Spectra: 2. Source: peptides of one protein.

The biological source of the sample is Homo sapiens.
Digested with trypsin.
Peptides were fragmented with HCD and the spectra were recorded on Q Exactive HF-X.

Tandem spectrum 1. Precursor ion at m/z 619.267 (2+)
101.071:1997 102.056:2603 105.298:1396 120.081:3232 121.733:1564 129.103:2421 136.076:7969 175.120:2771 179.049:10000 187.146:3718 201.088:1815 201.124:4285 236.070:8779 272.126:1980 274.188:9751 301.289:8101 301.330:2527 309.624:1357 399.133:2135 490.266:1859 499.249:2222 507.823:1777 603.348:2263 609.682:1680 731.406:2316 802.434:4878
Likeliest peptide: EAALSYGFYGC[Carbamidomethyl] [99%]
Assignments:
102.056 → a1
120.081 → immonium F
136.076 → immonium Y
179.049 → y1
201.088 → b2
201.124 → internal LS
236.070 → y2
272.126 → b3
399.133 → y3

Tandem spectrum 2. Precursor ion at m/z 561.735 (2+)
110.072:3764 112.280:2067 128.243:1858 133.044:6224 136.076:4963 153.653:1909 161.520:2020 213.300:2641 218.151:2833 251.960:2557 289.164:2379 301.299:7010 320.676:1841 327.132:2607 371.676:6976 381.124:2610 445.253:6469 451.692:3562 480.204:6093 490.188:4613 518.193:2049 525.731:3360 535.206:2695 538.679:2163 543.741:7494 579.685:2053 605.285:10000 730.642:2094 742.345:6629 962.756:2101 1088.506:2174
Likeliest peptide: YGC[Carbamidomethyl]HC[Carbamidomethyl]GVGGR [99%]
Assignments:
110.072 → immonium H
133.044 → immonium C(cam)
136.076 → immonium Y
289.164 → y3
371.676 → y7(2+)
381.124 → b3
445.253 → y5
451.692 → y8(2+)
480.204 → y9(2+)
605.285 → y6
742.345 → y7

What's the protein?
Phospholipase A2, membrane associated (PLA2G2A, P14555).

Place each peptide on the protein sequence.
EAALSYGFYGC (36-46), YGCHCGVGGR (44-53).

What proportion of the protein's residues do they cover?
They cover 12% of the protein, 18 of its 144 residues.